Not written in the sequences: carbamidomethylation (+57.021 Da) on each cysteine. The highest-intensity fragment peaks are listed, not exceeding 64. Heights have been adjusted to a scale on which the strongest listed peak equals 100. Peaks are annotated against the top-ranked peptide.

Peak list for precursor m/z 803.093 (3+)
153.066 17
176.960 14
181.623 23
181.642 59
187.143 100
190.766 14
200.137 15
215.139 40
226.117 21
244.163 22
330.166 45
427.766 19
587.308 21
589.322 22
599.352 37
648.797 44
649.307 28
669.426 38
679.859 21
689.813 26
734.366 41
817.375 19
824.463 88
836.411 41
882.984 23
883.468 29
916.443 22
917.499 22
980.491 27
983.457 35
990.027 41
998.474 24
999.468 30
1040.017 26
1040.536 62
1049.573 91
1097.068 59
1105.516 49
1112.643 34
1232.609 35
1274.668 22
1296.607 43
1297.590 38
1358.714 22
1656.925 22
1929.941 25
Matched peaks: 599.352 -> y5+ | 824.463 -> y7+ | 1049.573 -> y9+ | 589.322 -> y10++ | 882.984 -> y15++ | 990.027 -> y17++ | 1097.068 -> y19++ | 215.139 -> b2+ | 330.166 -> b3+ | 1358.714 -> b12+ | 679.859 -> b12++ | 187.143 -> a2+
Ranking:
1) TLDVDVSHILHQPQPQPNLQK, 90%
Formula: C106H171N31O33 | Theoretical neutral mass: 2406.2656 Da | Intensity explained: 37% | Cleavages seen: 8 of 20 | Cleavage: one end was not made by the enzyme

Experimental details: The sample is from Saccharomyces cerevisiae. Experimental condition: strain: BY4741; material: isolated vacuoles; genotype: vps35 deletion; time: stationary phase. The proteins had been digested by trypsin. Measured on Orbitrap Eclipse (HCD).